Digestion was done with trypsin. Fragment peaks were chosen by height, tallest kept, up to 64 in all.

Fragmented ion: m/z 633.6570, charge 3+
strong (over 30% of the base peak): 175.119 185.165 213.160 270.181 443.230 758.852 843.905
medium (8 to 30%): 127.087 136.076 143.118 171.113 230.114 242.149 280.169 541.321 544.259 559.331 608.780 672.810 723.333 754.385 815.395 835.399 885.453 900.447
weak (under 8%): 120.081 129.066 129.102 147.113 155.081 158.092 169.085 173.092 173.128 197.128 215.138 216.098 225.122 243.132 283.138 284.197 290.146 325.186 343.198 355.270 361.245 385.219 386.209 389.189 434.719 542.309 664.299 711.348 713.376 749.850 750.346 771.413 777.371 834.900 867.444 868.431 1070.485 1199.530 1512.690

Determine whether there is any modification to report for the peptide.
No reportable modification.

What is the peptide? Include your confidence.
  VLGLATQESDNPDLRDR (99%)

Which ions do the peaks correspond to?
185.165 → a(2)+
843.905 → y(15)++
175.119 → y(1)+
758.852 → y(13)++
443.230 → y(7)++
213.160 → b(2)+
270.181 → b(3)+
723.333 → y(12)++
559.331 → y(4)+
171.113 → internal LG
900.447 → y(16)++
143.118 → internal LG-CO
544.259 → y(9)++
885.453 → y(7)+
280.169 → y(4)++
541.321 → y(4)-H2O+
608.780 → y(10)++
242.149 → internal GLA
754.385 → y(6)-NH3+
672.810 → y(11)++
230.114 → internal TQ
835.399 → y(15)-NH3++
815.395 → y(14)++
542.309 → y(4)-NH3+
385.219 → internal DLR
290.146 → y(2)+
834.900 → y(15)-H2O++
284.197 → internal LGL
664.299 → y(11)-NH3++
868.431 → y(7)-NH3+
1070.485 → y(9)-NH3+
750.346 → y(13)-NH3++
749.850 → y(13)-H2O++
173.092 → internal AT
1199.530 → y(10)-NH3+
158.092 → y(1)-NH3+
867.444 → y(7)-H2O+
771.413 → y(6)+
386.209 → y(6)++
434.719 → y(7)-NH3++
155.081 → internal AT-H2O
343.198 → internal GLAT

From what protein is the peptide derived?
Coatomer (PTSG_08421, F2UJM8, Salpingoeca rosetta), residues 513 to 529.